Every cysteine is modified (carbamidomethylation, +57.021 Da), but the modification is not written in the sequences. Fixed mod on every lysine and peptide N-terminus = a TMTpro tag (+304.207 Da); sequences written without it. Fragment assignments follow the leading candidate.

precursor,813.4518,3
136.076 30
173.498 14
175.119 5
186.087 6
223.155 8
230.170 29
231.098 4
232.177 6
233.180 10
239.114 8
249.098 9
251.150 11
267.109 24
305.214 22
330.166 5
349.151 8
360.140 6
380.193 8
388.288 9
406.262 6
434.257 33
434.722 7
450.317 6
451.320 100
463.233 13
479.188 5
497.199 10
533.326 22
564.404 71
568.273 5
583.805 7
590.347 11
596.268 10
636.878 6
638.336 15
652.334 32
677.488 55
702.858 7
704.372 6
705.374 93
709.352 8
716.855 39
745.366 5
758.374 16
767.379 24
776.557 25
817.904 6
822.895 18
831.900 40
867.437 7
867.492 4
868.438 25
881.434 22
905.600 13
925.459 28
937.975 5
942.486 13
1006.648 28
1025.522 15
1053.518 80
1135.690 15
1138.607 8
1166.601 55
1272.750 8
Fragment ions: 451.320 y1, 564.404 y2, 677.488 y3, 776.557 y4, 905.600 y5, 1006.648 y6, 1135.690 y7, 1272.750 y8, 636.878 y8++, 867.492 y12++, 434.257 b1, 533.326 b2, 590.347 b3, 705.374 b4, 868.438 b5, 925.459 b6, 1053.518 b7, 1166.601 b8, 652.334 b9++, 716.855 b10++, 767.379 b11++, 831.900 b12++, 881.434 b13++, 937.975 b14++, 758.374 b11-H2O++, 822.895 b12-H2O++, 406.262 a1, 1025.522 a7, 1138.607 a8, 186.087 internal GQ, 223.155 internal LH-CO, 231.098 internal ET, 239.114 internal HE-CO, 249.098 internal HE-H2O, 251.150 internal LH, 267.109 internal HE, 330.166 internal TEV, 349.151 internal YGQ, 360.140 internal ETE, 380.193 internal LHE, 497.199 internal HETE, 136.076 imm Y, 305.214 tag ion
Peptide candidates: {"EVGDYGQLHETEVLLK": 0.99}
Modified residues: only the fixed ones; Elemental formula: C97[13C]14H178N22[15N]4O34; Theoretical neutral mass: 2437.3350 Da; Matched intensity: 85%; Protein: Tyrosine-protein kinase JAK2 (Jak2, Q62689); Protein positions: 566-581; Measured neutral mass: 2437.334 Da

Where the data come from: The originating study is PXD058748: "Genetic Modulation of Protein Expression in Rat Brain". The sample was prepared from Rattus norvegicus. Conditions of this sample: material: whole brain. The peptides come from proteins digested with trypsin. Acquisition: HCD on Orbitrap Fusion.